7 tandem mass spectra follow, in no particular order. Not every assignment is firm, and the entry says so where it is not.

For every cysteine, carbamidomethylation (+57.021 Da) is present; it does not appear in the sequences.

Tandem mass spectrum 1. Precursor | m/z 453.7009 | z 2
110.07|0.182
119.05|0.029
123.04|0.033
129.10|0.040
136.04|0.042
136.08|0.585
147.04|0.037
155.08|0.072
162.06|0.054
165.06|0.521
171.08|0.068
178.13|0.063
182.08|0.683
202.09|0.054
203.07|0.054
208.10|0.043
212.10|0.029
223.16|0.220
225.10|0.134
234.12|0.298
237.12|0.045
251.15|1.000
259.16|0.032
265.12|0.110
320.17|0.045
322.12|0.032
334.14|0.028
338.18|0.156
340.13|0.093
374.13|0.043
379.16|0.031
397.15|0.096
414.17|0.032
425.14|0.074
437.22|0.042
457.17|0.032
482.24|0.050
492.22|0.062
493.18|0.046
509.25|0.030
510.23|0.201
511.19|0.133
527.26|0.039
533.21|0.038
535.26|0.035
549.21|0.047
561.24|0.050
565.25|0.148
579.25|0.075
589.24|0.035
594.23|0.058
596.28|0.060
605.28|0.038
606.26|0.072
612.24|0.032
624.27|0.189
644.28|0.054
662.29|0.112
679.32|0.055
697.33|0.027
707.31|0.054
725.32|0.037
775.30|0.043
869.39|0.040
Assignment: no reliable match
Precursor neutral mass: 905.387 Da

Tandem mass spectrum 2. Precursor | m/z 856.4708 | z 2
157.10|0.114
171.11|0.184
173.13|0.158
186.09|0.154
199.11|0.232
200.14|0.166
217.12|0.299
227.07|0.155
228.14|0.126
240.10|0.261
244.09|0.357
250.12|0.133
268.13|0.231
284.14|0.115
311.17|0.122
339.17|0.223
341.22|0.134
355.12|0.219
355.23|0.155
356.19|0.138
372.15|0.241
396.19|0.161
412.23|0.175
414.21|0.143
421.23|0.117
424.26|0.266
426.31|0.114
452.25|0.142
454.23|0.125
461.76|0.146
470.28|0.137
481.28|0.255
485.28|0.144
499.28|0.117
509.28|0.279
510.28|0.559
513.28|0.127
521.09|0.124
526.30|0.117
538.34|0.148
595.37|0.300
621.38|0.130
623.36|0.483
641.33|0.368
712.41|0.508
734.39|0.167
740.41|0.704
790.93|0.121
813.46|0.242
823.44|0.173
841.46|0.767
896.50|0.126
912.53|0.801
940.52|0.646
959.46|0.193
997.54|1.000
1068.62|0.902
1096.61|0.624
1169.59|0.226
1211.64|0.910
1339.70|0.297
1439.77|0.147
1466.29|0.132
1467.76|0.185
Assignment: none found
Precursor neutral mass: 1710.927 Da

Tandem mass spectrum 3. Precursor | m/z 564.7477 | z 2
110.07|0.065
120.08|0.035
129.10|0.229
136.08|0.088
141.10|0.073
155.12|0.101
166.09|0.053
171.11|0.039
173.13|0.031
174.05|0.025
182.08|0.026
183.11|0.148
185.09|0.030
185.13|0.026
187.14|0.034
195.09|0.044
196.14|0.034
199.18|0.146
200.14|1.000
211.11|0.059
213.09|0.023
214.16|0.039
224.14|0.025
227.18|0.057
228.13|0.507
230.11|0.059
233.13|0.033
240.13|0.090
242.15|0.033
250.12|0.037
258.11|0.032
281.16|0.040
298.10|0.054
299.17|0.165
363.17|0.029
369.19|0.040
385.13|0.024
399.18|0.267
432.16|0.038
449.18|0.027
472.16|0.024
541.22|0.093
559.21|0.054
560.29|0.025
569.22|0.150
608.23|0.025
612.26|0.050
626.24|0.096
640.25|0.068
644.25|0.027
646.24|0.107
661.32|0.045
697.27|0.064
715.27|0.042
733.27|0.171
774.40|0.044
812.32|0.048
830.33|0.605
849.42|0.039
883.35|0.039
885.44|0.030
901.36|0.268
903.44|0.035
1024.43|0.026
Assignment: NIAPSSCHGW, near certain
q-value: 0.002
From protein: L-lactate dehydrogenase (ldh-1, Q27888)
Protein positions: 179-188
Organism: Caenorhabditis elegans
Precursor neutral mass: 1127.481 Da
Residues whose order the peaks leave open: N1-I2, H8-W10
Fragment assignments:
110.07|0.065 (imm. H)
120.08|0.035 (unknown)
129.10|0.229 (unknown)
136.08|0.088 (unknown)
141.10|0.073 (unknown)
155.12|0.101 (unknown)
166.09|0.053 (unknown)
171.11|0.039 (unknown)
173.13|0.031 (unknown)
174.05|0.025 (unknown)
182.08|0.026 (unknown)
183.11|0.148 (unknown)
185.09|0.030 (internal PS)
185.13|0.026 (internal IA)
187.14|0.034 (unknown)
195.09|0.044 (internal HG)
196.14|0.034 (unknown)
199.18|0.146 (unknown)
200.14|1.000 (a2)
211.11|0.059 (b2-NH3)
213.09|0.023 (unknown)
214.16|0.039 (unknown)
224.14|0.025 (unknown)
227.18|0.057 (unknown)
228.13|0.507 (b2)
230.11|0.059 (unknown)
233.13|0.033 (unknown)
240.13|0.090 (unknown)
242.15|0.033 (unknown)
250.12|0.037 (unknown)
258.11|0.032 (unknown)
281.16|0.040 (b3-H2O)
298.10|0.054 (internal CH)
299.17|0.165 (b3)
363.17|0.029 (unknown)
369.19|0.040 (unknown)
385.13|0.024 (internal SCH)
399.18|0.267 (y3)
432.16|0.038 (internal PSSC)
449.18|0.027 (unknown)
472.16|0.024 (internal SSCH)
541.22|0.093 (unknown)
559.21|0.054 (y4)
560.29|0.025 (unknown)
569.22|0.150 (internal PSSCH)
608.23|0.025 (unknown)
612.26|0.050 (unknown)
626.24|0.096 (internal PSSCHG)
640.25|0.068 (unknown)
644.25|0.027 (unknown)
646.24|0.107 (y5)
661.32|0.045 (unknown)
697.27|0.064 (unknown)
715.27|0.042 (y6-H2O)
733.27|0.171 (y6)
774.40|0.044 (unknown)
812.32|0.048 (y7-H2O)
830.33|0.605 (y7)
849.42|0.039 (unknown)
883.35|0.039 (y8-H2O)
885.44|0.030 (unknown)
901.36|0.268 (y8)
903.44|0.035 (unknown)
1024.43|0.026 (unknown)

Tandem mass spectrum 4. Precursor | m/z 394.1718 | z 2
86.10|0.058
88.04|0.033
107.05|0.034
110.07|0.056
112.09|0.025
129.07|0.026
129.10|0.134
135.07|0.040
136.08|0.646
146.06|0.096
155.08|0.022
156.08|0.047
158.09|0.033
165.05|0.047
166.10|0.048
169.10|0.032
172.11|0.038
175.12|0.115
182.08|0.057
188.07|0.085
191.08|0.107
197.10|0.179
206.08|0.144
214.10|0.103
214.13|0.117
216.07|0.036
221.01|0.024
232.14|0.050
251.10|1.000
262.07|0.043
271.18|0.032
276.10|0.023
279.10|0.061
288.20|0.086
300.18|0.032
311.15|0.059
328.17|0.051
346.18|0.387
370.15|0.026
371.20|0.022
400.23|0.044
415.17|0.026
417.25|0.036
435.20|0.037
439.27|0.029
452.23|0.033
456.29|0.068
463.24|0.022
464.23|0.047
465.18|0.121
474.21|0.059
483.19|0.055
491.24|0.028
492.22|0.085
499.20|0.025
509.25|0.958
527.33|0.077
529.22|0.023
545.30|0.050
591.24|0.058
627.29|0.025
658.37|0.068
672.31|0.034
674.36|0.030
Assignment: no peptide assigned
Precursor neutral mass: 786.329 Da

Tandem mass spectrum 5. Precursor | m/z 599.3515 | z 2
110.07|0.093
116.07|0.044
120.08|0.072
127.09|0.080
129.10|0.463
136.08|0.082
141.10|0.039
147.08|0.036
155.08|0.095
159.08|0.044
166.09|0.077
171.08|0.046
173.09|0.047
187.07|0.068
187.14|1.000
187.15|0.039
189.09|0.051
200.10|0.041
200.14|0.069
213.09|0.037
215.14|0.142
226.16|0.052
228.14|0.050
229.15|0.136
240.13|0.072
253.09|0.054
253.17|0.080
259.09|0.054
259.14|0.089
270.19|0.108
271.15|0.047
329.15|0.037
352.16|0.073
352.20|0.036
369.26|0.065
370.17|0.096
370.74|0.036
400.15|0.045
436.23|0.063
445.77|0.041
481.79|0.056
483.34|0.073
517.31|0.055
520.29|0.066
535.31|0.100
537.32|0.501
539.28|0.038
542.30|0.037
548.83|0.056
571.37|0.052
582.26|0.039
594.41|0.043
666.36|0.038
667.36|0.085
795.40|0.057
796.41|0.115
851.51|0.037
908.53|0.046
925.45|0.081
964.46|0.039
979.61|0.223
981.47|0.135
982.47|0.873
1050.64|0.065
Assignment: unidentified
Precursor neutral mass: 1196.688 Da

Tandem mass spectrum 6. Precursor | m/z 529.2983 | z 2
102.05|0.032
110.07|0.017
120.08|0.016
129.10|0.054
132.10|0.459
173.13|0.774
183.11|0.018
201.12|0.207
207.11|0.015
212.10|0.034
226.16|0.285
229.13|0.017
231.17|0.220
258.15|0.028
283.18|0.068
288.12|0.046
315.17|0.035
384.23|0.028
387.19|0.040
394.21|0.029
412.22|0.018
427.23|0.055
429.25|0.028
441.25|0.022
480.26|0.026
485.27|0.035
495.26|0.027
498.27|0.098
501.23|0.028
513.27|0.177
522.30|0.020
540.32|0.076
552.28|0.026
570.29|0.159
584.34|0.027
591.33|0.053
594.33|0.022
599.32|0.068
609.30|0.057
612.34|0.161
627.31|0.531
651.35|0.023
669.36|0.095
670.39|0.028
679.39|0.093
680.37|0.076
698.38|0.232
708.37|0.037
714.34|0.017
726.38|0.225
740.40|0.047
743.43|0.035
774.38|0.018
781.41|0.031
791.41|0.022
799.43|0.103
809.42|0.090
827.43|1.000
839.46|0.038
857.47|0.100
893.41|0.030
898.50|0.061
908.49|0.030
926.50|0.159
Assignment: SLGGPKSAEVL, near certain
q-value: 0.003
From protein: Electron transfer flavoprotein subunit beta (etfb-1, Q9TXI4)
Protein positions: 62-72
Organism: Caenorhabditis elegans
Precursor neutral mass: 1056.582 Da
Residues whose order the peaks leave open: S1-L2, S7-A8
Fragment assignments:
102.05|0.032 (imm. E)
110.07|0.017 (unknown)
120.08|0.016 (unknown)
129.10|0.054 (unknown)
132.10|0.459 (y1)
173.13|0.774 (a2)
183.11|0.018 (b2-H2O)
201.12|0.207 (b2)
207.11|0.015 (unknown)
212.10|0.034 (internal GGP)
226.16|0.285 (internal PK)
229.13|0.017 (unknown)
231.17|0.220 (y2)
258.15|0.028 (b3)
283.18|0.068 (internal GPK)
288.12|0.046 (internal SAE)
315.17|0.035 (b4)
384.23|0.028 (a5)
387.19|0.040 (internal SAEV)
394.21|0.029 (b5-H2O)
412.22|0.018 (b5)
427.23|0.055 (unknown)
429.25|0.028 (unknown)
441.25|0.022 (unknown)
480.26|0.026 (unknown)
485.27|0.035 (unknown)
495.26|0.027 (unknown)
498.27|0.098 (unknown)
501.23|0.028 (unknown)
513.27|0.177 (internal PKSAE)
522.30|0.020 (b6-H2O)
540.32|0.076 (b6)
552.28|0.026 (unknown)
570.29|0.159 (unknown)
584.34|0.027 (unknown)
591.33|0.053 (unknown)
594.33|0.022 (unknown)
599.32|0.068 (unknown)
609.30|0.057 (unknown)
612.34|0.161 (internal PKSAEV)
627.31|0.531 (unknown)
651.35|0.023 (unknown)
669.36|0.095 (unknown)
670.39|0.028 (a8)
679.39|0.093 (unknown)
680.37|0.076 (b8-H2O)
698.38|0.232 (b8)
708.37|0.037 (unknown)
714.34|0.017 (unknown)
726.38|0.225 (unknown)
740.40|0.047 (unknown)
743.43|0.035 (y7)
774.38|0.018 (unknown)
781.41|0.031 (unknown)
791.41|0.022 (unknown)
799.43|0.103 (a9)
809.42|0.090 (b9-H2O)
827.43|1.000 (b9)
839.46|0.038 (y9-H2O)
857.47|0.100 (y9)
893.41|0.030 (unknown)
898.50|0.061 (a10)
908.49|0.030 (b10-H2O)
926.50|0.159 (b10)

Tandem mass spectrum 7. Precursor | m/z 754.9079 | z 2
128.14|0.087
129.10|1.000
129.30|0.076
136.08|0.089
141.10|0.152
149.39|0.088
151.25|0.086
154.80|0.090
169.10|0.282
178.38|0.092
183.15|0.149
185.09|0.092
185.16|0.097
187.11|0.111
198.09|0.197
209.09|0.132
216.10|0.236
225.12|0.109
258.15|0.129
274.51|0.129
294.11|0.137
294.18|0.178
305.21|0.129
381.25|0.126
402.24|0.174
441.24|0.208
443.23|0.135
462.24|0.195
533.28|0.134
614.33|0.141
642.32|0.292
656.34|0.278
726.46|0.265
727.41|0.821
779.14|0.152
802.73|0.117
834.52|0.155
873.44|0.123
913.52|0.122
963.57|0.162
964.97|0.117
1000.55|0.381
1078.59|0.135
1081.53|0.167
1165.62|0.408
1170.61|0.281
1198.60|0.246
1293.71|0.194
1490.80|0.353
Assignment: QSKSDEIRATVKF, near certain
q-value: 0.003
Precursor neutral mass: 1507.801 Da
Residues whose order the peaks leave open: Q1-S2, I7-V11, K12-F13
Fragment assignments:
128.14|0.087 (unknown)
129.10|1.000 (unknown)
129.30|0.076 (unknown)
136.08|0.089 (unknown)
141.10|0.152 (unknown)
149.39|0.088 (unknown)
151.25|0.086 (unknown)
154.80|0.090 (unknown)
169.10|0.282 (unknown)
178.38|0.092 (unknown)
183.15|0.149 (unknown)
185.09|0.092 (unknown)
185.16|0.097 (unknown)
187.11|0.111 (unknown)
198.09|0.197 (b2-H2O)
209.09|0.132 (unknown)
216.10|0.236 (b2)
225.12|0.109 (unknown)
258.15|0.129 (unknown)
274.51|0.129 (unknown)
294.11|0.137 (unknown)
294.18|0.178 (y2)
305.21|0.129 (unknown)
381.25|0.126 (unknown)
402.24|0.174 (unknown)
441.24|0.208 (unknown)
443.23|0.135 (unknown)
462.24|0.195 (unknown)
533.28|0.134 (unknown)
614.33|0.141 (unknown)
642.32|0.292 (unknown)
656.34|0.278 (unknown)
726.46|0.265 (unknown)
727.41|0.821 (unknown)
779.14|0.152 (unknown)
802.73|0.117 (unknown)
834.52|0.155 (y7)
873.44|0.123 (unknown)
913.52|0.122 (unknown)
963.57|0.162 (y8)
964.97|0.117 (unknown)
1000.55|0.381 (unknown)
1078.59|0.135 (y9)
1081.53|0.167 (unknown)
1165.62|0.408 (y10)
1170.61|0.281 (unknown)
1198.60|0.246 (b11-NH3)
1293.71|0.194 (y11)
1490.80|0.353 (unknown)

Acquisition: In terms of species, the sample is from Caenorhabditis elegans. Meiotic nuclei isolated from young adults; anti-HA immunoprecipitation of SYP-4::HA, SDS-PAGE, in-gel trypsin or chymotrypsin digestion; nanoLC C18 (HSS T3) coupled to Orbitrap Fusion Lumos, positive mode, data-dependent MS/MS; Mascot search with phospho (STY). The protease used was chymotrypsin.